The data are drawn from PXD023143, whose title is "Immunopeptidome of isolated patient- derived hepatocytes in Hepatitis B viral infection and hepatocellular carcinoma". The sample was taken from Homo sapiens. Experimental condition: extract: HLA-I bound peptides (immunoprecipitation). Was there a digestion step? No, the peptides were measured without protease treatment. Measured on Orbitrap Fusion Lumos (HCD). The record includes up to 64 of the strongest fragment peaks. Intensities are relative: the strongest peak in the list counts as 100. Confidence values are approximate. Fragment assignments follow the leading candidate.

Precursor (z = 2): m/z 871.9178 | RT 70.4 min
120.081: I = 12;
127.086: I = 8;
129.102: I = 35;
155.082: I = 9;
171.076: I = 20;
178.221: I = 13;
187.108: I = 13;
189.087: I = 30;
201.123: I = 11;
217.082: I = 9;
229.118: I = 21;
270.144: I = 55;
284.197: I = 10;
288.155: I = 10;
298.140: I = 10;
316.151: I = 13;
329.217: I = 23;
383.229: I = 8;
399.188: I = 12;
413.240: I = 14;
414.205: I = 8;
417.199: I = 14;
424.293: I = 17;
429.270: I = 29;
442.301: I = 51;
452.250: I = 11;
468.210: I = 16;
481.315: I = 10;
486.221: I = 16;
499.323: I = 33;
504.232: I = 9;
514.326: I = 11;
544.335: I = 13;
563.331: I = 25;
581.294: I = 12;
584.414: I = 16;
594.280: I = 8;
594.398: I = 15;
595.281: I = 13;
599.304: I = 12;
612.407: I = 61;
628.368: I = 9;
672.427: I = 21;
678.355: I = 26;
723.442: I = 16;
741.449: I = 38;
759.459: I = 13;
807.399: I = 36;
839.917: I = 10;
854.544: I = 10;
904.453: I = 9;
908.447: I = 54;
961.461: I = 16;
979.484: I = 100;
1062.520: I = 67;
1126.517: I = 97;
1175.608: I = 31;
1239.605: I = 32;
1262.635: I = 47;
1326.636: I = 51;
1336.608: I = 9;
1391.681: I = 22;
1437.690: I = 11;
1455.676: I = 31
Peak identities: {"y4": 563.331, "y5": 678.355, "y6": 807.399, "y7": 908.447, "y8": 979.484, "y9": 1126.517, "y10": 1239.605, "y11": 1326.636, "y12": 1455.676, "b2": 189.087, "b3": 288.155, "b4": 417.199, "b5": 504.232, "b12": 1336.608, "y9-CH4SO": 1062.520, "y10-CH4SO": 1175.608, "y11-CH4SO": 1262.635, "y12-CH4SO": 1391.681, "b2-H2O": 171.076, "b3-H2O": 270.144, "b4-H2O": 399.188, "b5-H2O": 486.221, "b6-H2O": 599.304, "precursor-CH4SO++": 839.917, "int SV": 187.108, "int SI": 201.123, "int ES": 217.082, "int VE": 229.118, "int SVE-H2O": 298.140, "int SVE": 316.151, "Imm-F": 120.081}
Proposed sequence: TSVESIM[Oxidation]ATEDRQLF
Probability correct: 99%
Molecular formula: C73H119N19O28S
Matched intensity: 61%
Backbone bonds with an ion: 11 of 14
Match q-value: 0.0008
Organism: Homo sapiens
Residues whose order the peaks leave open: T1-S2, Q13-F15